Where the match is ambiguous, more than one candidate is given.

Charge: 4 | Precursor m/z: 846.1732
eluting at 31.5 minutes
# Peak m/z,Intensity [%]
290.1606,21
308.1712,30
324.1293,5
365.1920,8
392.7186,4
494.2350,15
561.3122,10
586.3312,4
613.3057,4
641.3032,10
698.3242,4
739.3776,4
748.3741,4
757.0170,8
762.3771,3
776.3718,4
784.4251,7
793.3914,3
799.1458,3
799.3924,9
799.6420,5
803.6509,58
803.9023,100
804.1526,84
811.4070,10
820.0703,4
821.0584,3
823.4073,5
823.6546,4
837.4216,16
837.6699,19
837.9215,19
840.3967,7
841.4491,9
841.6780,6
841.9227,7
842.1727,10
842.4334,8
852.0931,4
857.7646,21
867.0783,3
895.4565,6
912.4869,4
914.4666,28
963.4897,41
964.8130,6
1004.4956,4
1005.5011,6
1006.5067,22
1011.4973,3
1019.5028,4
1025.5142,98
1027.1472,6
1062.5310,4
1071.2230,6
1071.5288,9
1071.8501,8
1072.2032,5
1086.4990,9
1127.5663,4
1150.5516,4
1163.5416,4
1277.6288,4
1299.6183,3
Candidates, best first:
* GLHGEFGLP[Oxidation]GPAGPRGERGPP[Oxidation]GESGAAGPTGPIGSR, 0.30
Precursor neutral mass: 3380.664 Da
Peaks accounted for:
586.3312 → y6
784.4251 → y8
392.7186 → y8²⁺
841.4491 → y9
912.4869 → y10
1127.5663 → y13
762.3771 → y17²⁺
820.0703 → y27³⁺
857.7646 → y28³⁺
895.4565 → y29³⁺
914.4666 → y30³⁺
963.4897 → y31³⁺
1006.5067 → y32³⁺
1025.5142 → y33³⁺
308.1712 → b3
365.1920 → b4
494.2350 → b5
641.3032 → b6
698.3242 → b7
811.4070 → b8
823.4073 → b17²⁺
1299.6183 → b28²⁺
1277.6288 → y28-NH3²⁺
290.1606 → b3-H2O
793.3914 → b8-H2O
613.3057 → a6
841.6780 → precursor-H2O⁴⁺
841.9227 → precursor-NH3⁴⁺
324.1293 → int. HGE
842.1727 → precursor-NH3⁴⁺ M+1

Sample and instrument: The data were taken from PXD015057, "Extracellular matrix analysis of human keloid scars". Species of origin: Homo sapiens. Experimental condition: material: dermis (de-epithelialized skin); extract: 4 M guanidine hydrochloride (integral ECM fraction). Digestion protease: trypsin. Measured on Q Exactive.